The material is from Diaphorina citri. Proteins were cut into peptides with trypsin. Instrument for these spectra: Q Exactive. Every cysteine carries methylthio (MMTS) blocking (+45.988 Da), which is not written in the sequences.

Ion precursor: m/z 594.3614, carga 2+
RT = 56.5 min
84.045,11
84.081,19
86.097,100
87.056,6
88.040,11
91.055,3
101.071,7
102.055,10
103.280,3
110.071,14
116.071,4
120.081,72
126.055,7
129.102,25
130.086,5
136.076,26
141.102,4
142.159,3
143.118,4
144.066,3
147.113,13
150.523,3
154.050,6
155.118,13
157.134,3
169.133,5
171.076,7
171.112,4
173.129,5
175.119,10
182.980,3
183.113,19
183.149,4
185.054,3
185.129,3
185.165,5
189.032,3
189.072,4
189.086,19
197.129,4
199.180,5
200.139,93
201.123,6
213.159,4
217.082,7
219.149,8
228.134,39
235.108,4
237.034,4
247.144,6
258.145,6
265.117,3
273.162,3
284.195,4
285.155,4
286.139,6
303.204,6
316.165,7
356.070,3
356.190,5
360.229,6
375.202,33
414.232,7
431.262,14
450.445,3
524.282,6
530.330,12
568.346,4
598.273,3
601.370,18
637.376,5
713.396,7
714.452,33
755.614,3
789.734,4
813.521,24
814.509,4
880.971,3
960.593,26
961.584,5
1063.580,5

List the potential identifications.
1) NLFVIAVQGVK, 0.99

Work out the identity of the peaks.
Imm-L/I	86.097
a_2	200.139
Imm-F	120.081
b_2	228.134
y_7	714.452
b_3	375.202
y_9	960.593
y_1-18	129.102
y_8	813.521
Imm-K-17	84.081
y_6	601.370
y_4	431.262
y_1	147.113
y_5	530.330
Imm-Q-17	84.045
internal-FV-28	219.149
y_4-17	414.232
Imm-Q	101.071
y_3	303.204
internal-FV	247.144
a_1	87.056
internal-LFV	360.229
internal-VI-28	185.165
y_1-17	130.086
internal-VI	213.159
internal-AV-28	143.118
internal-AV	171.112
internal-VQG	285.155
internal-VIA	284.195
internal-IA-28	157.134
internal-IA	185.129